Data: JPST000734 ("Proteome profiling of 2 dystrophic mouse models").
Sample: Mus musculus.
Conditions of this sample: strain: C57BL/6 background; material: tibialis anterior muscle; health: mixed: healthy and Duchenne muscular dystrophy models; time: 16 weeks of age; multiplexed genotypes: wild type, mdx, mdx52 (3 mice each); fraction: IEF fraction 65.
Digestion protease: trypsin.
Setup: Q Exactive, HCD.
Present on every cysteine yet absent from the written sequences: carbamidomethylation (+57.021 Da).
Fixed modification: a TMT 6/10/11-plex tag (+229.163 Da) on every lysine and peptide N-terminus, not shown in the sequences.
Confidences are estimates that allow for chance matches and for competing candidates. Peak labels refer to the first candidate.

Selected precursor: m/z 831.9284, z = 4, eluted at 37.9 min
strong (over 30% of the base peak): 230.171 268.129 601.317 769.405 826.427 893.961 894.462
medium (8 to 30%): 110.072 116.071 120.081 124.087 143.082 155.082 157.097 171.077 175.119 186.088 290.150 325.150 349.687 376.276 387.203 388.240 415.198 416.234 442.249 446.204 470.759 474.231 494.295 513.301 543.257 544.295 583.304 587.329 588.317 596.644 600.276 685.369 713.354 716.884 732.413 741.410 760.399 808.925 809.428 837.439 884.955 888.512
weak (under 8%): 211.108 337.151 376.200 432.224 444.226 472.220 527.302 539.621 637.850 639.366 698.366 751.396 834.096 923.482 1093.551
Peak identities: y1 (175.119) | y4 (474.231) | y6 (888.512) | y7^2 (494.295) | y9^2 (587.329) | y10^2 (637.850) | y12^2 (716.884) | y13^2 (760.399) | y14^2 (808.925) | y14^3 (539.621) | y15^2 (837.439) | y16^2 (893.961) | b2 (416.234) | b3 (544.295) | b4 (601.317) | b5 (698.366) | b6 (769.405) | b7 (826.427) | b8 (923.482) | b10 (1093.551) | y16-H2O^2 (884.955) | b4-H2O (583.304) | b6-H2O (751.396) | a2 (388.240) | a6 (741.410) | internal P[Oxidation]G-CO (143.082) | internal GP (155.082) | internal VG (157.097) | internal P[Oxidation]G (171.077) | internal QG (186.088) | internal PP[Oxidation] (211.108) | internal GPP[Oxidation] (268.129) | internal GPP[Oxidation]G (325.150) | internal PP[Oxidation]GF (415.198) | internal P[Oxidation]GFQ (446.204) | internal PP[Oxidation]GFQ (543.257) | internal PP[Oxidation]GFQG (600.276) | imm(F) (120.081) | intact tag (230.171) | y14^2 isotope (809.428) | y16^2 isotope (894.462)
Proposed peptide: GEQGPAGPP[Oxidation]GFQGLP[Oxidation]GPSGTTGEVGKP[Oxidation]GER (70%)
Neutral mass: 3323.684 Da